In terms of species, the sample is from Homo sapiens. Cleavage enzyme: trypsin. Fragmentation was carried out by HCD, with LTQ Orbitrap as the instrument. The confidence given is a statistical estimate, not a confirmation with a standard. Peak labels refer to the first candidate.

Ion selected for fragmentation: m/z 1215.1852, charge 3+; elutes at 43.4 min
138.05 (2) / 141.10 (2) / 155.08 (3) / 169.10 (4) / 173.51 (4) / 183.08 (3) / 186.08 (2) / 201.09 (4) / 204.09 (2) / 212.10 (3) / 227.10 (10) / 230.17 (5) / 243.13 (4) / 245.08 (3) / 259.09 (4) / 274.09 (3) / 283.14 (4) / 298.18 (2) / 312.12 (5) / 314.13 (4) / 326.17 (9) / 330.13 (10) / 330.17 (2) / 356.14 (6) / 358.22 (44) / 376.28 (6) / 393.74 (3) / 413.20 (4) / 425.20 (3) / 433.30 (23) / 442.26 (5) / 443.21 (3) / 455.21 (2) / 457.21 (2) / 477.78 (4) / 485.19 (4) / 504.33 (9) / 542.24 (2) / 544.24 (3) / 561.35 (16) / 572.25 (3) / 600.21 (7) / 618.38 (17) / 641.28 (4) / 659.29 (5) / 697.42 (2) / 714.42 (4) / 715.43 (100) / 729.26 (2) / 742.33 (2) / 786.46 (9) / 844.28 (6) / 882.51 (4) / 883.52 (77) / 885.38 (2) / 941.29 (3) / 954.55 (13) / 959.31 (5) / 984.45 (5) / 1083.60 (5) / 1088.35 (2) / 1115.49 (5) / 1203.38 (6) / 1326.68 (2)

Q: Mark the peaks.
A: y1 (376.28), y2 (433.30), y3 (504.33), y4 (561.35), y5 (618.38), y6 (715.43), y6^2 (358.22), y7 (786.46), y7^2 (393.74), y8 (883.52), y8^2 (442.26), y9 (954.55), y9^2 (477.78), y10 (1083.60), y13 (1326.68), b2 (201.09), b3 (330.13), b4 (443.21), b5 (572.25), b6 (659.29), b8 (885.38), b9 (984.45), b10 (1115.49), b2-18 (183.08), b3-18 (312.12), b4-18 (425.20), b6-18 (641.28), internal AP-28 (141.10), internal PG (155.08), internal AP (169.10), internal PGG (212.10), internal PE (227.10), internal EL (243.13), internal ED (245.08), internal EE (259.09), internal APGG (283.14), internal ESP (314.13), internal PEV (326.17), internal LES (330.17), internal PEE (356.14), internal SPEV (413.20), internal PEVM (457.21), internal PEEE (485.19), internal PEEED (600.21), internal PEEEDE (729.26), whole tag (230.17)

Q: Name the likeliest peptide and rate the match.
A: EAELESPEVMPEEEDEDDEDGGEEAPAPGGAGK[TMT6plex]
Assignment confidence: high, 99%
Alternatives: none in contention

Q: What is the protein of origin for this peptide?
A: SURP and G-patch domain-containing protein 2 (SUGP2, Q8IX01), residues 882 to 914.

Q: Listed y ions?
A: y1, y2, y3, y4, y5, y6, y7, y8, y9, y10 and y13.

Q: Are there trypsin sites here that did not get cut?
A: The peptide contains none.

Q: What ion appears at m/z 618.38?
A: That peak, m/z 618.38, is y5: the last 5 residues (GGAGK), charge 1+.